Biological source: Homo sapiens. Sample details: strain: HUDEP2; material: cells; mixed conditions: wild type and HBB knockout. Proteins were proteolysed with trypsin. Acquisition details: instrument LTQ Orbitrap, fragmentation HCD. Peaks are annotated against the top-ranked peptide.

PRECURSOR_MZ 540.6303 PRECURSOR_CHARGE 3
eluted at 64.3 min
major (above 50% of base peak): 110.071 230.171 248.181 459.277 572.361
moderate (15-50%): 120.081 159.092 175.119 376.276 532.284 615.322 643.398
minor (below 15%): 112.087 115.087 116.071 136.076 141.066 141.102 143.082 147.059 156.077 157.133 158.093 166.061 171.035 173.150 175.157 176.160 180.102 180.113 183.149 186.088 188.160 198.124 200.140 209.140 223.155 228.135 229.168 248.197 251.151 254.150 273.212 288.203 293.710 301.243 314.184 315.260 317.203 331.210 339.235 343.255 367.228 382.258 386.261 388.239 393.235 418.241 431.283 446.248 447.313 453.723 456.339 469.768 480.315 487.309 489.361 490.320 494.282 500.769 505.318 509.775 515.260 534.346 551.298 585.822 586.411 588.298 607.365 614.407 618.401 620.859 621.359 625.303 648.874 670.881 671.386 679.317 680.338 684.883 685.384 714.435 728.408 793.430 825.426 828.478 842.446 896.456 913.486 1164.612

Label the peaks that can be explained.
- 112.09: imm. R-NH3
- 158.09: y_1-NH3
- 175.12: y_1
- 230.17: tag ion
- 314.18: y_3-NH3
- 317.20: b_1
- 331.21: y_3
- 388.24: b_2
- 418.24: y_4
- 431.28: a_3
- 453.72: y_8 2+
- 459.28: b_3
- 515.26: y_5-NH3
- 532.28: y_5
- 572.36: b_4
- 615.32: y_6-CH4SO
- 643.40: b_5
- 679.32: y_6
- 714.44: b_6
- 728.41: y_7-CH4SO
- 828.48: b_7
- 842.45: y_8-CH4SO
- 913.49: y_9-CH4SO

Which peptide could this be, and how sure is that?
(tmt)-SAALAANLM(ox)NSGVR (0.99)

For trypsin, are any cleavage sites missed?
Missed cleavages: none.

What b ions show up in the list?
b1, b2, b3, b4, b5, b6 and b7.

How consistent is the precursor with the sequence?
We calculate m/z 540.6294, so the error is +1.7 ppm.

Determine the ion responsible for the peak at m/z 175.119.
The peak at m/z 175.119 is y_1: the last residue (R), charge 1+.